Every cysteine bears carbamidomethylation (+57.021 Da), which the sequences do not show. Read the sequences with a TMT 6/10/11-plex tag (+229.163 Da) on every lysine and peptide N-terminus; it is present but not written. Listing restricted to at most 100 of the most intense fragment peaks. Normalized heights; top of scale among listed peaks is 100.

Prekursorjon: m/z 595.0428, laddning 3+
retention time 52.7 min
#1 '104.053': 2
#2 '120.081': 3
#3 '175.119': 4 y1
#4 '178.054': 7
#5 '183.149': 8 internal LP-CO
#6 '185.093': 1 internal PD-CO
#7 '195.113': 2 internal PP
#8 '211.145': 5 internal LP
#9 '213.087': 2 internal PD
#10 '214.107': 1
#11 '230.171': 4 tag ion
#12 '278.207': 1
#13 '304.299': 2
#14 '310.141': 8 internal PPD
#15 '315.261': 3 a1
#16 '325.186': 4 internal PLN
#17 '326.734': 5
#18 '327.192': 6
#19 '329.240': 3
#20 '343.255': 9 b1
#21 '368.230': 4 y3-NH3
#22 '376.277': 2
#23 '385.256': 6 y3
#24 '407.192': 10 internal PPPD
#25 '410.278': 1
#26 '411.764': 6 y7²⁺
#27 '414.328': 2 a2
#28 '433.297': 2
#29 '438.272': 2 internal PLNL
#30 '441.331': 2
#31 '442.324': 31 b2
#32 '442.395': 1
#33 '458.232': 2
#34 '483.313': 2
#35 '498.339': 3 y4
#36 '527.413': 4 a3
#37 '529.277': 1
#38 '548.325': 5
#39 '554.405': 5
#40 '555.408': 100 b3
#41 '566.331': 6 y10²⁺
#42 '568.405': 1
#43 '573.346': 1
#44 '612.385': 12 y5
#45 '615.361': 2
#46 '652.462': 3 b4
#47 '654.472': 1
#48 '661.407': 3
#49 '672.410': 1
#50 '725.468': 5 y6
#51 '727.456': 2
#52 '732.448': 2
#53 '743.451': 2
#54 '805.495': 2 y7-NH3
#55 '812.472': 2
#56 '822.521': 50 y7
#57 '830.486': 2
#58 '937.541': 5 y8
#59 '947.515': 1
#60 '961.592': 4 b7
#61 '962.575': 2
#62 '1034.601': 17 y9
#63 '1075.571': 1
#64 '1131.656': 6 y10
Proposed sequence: LVLPPPDPLNLPLR (confident)
Mods: only the fixed ones
Calculated monoisotopic mass: 1782.0970 Da
Precursor mass error: +5.3 ppm
Matched intensity: 81%
Cleavages seen: 12 of 13
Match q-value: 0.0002
Stretches of unproven order: P12-L13

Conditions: Taxon: Rattus norvegicus. Sample conditions: material: adenohypophysis; multiplexed conditions: negative control and GnRH (gonadorelin) treated. Protease for the digest: trypsin. Fragmentation: HCD; instrument: Q Exactive HF.